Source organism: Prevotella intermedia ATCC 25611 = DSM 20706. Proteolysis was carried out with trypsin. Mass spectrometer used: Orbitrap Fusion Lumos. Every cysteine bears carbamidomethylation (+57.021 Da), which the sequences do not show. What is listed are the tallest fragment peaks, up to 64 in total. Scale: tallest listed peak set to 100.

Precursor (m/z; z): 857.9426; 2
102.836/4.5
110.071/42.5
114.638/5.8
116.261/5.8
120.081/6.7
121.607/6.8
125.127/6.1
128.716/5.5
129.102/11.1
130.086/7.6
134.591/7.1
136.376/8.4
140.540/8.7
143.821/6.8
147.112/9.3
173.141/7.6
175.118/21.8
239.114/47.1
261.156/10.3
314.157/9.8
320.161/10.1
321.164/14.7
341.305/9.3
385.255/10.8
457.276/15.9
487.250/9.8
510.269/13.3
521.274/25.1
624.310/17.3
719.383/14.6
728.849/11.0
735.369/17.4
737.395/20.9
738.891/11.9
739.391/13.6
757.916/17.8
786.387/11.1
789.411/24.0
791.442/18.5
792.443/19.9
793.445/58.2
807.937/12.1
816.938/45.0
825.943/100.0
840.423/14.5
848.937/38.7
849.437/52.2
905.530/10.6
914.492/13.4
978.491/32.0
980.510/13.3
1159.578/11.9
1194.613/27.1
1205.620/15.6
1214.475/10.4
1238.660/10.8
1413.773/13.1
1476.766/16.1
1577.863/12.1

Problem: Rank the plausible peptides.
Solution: HTGTLNIKDVDM(+15.99)NIK (99%)

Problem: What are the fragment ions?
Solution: 110.07 (H immonium), 129.10 (y(1)-H2O), 130.09 (y(1)-NH3), 147.11 (y(1)), 239.11 (b(2)), 457.28 (y(4)-CH4SO), 510.27 (b(5)), 521.27 (y(4)), 624.31 (b(6)), 719.38 (b(7)-H2O), 735.37 (y(6)), 737.40 (b(7)), 738.89 (y(13) 2+), 739.39 (y(13) 2+ iso1), 789.41 (y(14) 2+), 825.94 (precursor-CH4SO 2+), 848.94 (precursor-H2O 2+), 849.44 (precursor-NH3 2+), 914.49 (y(8)-CH4SO), 978.49 (y(8)), 980.51 (b(9)), 1194.61 (b(11)), 1205.62 (y(10)), 1476.77 (y(13))

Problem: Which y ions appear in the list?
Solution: y1, y4, y6, y8, y10, y13 and y14.

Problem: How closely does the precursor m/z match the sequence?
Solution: Theoretical m/z 857.9433; mass error -0.8 ppm.

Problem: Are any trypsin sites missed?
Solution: The count is 1, after K8.

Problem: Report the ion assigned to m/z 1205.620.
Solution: Peak at m/z 1205.620, assigned y(10): the last 10 residues (NIKDVDMNIK), charge 1+.